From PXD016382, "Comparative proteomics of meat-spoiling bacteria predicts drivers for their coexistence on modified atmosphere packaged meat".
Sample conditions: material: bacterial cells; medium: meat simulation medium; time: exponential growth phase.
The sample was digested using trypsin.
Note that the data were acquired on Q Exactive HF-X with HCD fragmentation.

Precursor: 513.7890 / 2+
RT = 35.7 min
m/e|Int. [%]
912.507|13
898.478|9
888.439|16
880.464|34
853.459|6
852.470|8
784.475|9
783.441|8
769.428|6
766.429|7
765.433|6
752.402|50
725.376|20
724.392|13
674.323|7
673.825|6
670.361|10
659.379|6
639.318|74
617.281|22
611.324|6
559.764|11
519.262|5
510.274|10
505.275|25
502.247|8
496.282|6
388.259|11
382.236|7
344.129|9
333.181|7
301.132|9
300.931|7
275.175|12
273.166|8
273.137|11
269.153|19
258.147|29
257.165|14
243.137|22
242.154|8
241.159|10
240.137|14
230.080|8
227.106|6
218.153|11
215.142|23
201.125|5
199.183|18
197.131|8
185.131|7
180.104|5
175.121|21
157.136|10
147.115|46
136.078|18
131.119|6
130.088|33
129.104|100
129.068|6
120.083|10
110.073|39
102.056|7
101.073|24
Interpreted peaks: 147.115 -> y1 +K | 275.175 -> y2 +Q | 388.259 -> y3 +L | 510.274 -> b4 | 639.318 -> b5 +E | 752.402 -> b6 +L | 880.464 -> b7 +Q | 129.104 -> y1-H2O | 130.088 -> y1-NH3 | 257.165 -> y2-H2O | 258.147 -> y2-NH3 | 611.324 -> a5 | 852.470 -> a7 | 505.275 -> p-NH3 2+ | 101.073 -> Imm-Q | 102.056 -> Imm-E
Putative peptide: [Gln->pyro-Glu]-QRELELQK
Chance of being right: 98%
PTMs: cyclisation to pyroglutamate on the N-terminus | Molecular formula: C44H75N13O15 | Precursor mass error: +12.5 ppm | Cleavages seen: 4 of 7 | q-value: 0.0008 | Protein: Membrane protein insertase YidC (yidC, A0A9Q3SXP2) | Protein positions: 255-262 | Stretches of unproven order: Q1-L4